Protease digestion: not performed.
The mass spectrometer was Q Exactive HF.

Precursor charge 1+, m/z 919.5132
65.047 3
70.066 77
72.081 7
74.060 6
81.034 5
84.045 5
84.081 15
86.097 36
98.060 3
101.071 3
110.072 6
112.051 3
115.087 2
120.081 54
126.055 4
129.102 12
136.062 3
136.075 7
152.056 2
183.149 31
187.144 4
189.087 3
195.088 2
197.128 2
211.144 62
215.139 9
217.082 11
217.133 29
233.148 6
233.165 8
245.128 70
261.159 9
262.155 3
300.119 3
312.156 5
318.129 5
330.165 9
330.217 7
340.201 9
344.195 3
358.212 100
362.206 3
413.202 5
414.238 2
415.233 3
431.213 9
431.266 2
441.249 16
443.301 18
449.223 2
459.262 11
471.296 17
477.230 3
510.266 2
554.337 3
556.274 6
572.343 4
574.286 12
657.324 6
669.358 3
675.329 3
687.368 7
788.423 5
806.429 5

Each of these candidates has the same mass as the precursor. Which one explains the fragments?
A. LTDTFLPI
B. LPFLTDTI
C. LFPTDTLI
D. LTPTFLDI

B, i.e. LPFLTDTI. How many b and y ions match? 5 for A, 9 for B, 7 for C and 3 for D.

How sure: 0.99
Fragment annotation: y2 = 233.15; y4 = 449.22; y7 = 806.43; b2 = 211.14; b3 = 358.21; b4 = 471.30; b5 = 572.34; b6 = 687.37; b7 = 788.42; y2-H2O = 215.14; y3-H2O = 330.17; y4-H2O = 431.21; b5-H2O = 554.34; b6-H2O = 669.36; a2 = 183.15; a3 = 330.22; a4 = 443.30; int TD-CO = 189.09; int TD = 217.08; int PF-CO = 217.13; int FL-CO = 233.17; int PF = 245.13; int FL = 261.16; int TDT-H2O = 300.12; int TDT = 318.13; int FLT-H2O = 344.20; int FLT = 362.21; int PFLT = 459.26; int FLTD = 477.23; int PFLTD = 574.29; int PFLTDT = 675.33; imm. P = 70.07; imm. T = 74.06; imm. L/I = 86.10; imm. F = 120.08